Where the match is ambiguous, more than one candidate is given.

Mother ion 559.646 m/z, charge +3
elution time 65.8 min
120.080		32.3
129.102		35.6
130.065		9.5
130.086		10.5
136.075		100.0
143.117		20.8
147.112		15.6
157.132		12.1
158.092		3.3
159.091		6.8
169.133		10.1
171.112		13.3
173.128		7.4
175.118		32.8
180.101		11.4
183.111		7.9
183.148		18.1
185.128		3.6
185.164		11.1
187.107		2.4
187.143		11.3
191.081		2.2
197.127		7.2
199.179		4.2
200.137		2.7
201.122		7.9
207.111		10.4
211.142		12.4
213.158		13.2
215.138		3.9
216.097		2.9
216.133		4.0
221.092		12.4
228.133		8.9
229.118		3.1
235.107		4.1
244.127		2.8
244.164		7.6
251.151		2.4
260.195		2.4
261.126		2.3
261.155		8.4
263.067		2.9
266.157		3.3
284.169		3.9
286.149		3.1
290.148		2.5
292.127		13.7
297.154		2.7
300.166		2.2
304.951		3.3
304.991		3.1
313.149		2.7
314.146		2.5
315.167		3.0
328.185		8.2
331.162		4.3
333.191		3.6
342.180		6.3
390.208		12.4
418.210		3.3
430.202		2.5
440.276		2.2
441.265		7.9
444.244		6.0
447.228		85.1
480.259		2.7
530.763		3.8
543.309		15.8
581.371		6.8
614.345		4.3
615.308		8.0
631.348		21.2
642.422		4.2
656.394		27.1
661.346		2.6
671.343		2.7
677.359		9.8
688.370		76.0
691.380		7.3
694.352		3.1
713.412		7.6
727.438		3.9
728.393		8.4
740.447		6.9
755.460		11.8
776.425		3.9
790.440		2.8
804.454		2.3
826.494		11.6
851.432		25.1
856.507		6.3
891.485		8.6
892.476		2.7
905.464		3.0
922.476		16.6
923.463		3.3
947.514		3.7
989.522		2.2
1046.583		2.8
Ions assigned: 136.08 = immonium Y | 447.23 = y4 | 688.37 = y7 | 175.12 = y1 | 656.39 = b6 | 851.43 = y8 | 631.35 = y6 | 143.12 = internal VA-CO | 922.48 = y9 | 543.31 = b5 | 292.13 = internal AYG | 171.11 = internal VA | 213.16 = internal IV | 221.09 = internal YG | 390.21 = y3 | 157.13 = internal AL-CO | 755.46 = b7 | 826.49 = b8 | 185.16 = internal IV-CO | 207.11 = internal AY-CO | 328.19 = internal DIV | 201.12 = internal DI-CO | 444.24 = b4 | 331.16 = b3 | 235.11 = internal AY | 216.13 = b2 | 185.13 = internal AL | 158.09 = y1-NH3 | 229.12 = internal DI | 286.15 = y2-NH3 | 216.10 = internal SQ | 1046.58 = b10 | 244.13 = internal KD | 313.15 = b3-H2O | 671.34 = y7-NH3 | 430.20 = y4-NH3
Possible sequences:
  SKDIVLVAYGALGSQR [very high]
Elemental formula: C74H125N21O23
Bonds covered: 12 of 15
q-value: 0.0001
Protein match: Aldo-keto reductase family 1, member C-like (Akr1cl, Q3UXL1)

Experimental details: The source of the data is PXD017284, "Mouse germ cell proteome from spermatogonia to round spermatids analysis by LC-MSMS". The sample is from Mus musculus. The sample: material: male germ cells; fraction: fraction 5. The protein sample was treated with trypsin for digestion. Run on Q Exactive HF, fragmented with HCD.